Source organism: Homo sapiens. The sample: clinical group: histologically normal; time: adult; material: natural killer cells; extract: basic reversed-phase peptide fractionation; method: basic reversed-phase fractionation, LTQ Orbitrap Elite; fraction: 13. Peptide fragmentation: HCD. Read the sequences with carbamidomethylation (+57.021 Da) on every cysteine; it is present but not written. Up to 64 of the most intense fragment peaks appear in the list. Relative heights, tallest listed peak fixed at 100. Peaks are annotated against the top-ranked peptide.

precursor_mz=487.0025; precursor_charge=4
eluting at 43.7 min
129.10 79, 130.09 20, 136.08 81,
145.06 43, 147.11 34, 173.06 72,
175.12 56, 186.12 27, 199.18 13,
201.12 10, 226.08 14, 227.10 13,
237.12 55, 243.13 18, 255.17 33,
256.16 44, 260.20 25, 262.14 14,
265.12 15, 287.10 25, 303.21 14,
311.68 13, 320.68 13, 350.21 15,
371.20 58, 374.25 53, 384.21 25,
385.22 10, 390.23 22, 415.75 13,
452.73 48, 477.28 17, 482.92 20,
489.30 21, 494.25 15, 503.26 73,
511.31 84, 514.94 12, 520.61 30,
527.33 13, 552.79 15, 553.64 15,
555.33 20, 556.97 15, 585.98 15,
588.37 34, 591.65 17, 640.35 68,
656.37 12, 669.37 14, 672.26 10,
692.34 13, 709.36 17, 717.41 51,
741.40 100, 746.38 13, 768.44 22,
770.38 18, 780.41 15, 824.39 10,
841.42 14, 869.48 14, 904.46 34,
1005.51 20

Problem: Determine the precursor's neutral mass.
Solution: 1943.981 Da, from (m/z − 1.00728) × 4.

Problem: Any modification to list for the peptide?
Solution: Yes, it carries carbamylation on the N-terminus.

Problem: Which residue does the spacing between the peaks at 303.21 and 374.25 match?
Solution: The spacing of 71.04 matches alanine (A), whose residue mass is 71.04.

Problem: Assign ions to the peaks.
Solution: y(1) at 175.12, y(2) at 303.21, y(3) at 374.25, y(4) at 511.31, y(4)++ at 256.16, y(5) at 640.35, y(5)++ at 320.68, y(6) at 741.40, y(6)++ at 371.20, y(7) at 904.46, y(7)++ at 452.73, y(8) at 1005.51, y(8)++ at 503.26, y(9)++ at 552.79, y(12)+++ at 482.92, y(13)++ at 780.41, y(13)+++ at 520.61, y(14)+++ at 553.64, y(15)+++ at 591.65, b(1) at 173.06, b(2) at 287.10, b(6) at 770.38, b(7) at 841.42, y(5)-H2O++ at 311.68, y(8)-H2O++ at 494.25, b(7)-NH3 at 824.39, a(1) at 145.06, int(VT) at 201.12, int(TY-CO) at 237.12, int(TY) at 265.12, int(IRD) at 385.22, imm. Y at 136.08

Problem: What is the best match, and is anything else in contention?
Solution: (carb)-ENVIRDAVTYTEHAKR (0.99)

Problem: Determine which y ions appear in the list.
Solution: y1, y2, y3, y4, y5, y6, y7, y8, y9, y12, y13, y14 and y15.

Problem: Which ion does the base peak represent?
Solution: m/z 741.40 is due to y(6), that is, the last 6 residues (TEHAKR), charge 1+.

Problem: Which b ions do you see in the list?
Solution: b1, b2, b6 and b7.

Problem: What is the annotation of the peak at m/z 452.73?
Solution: The m/z 452.73 peak is y(7)++, meaning the last 7 residues (YTEHAKR), charge 2+.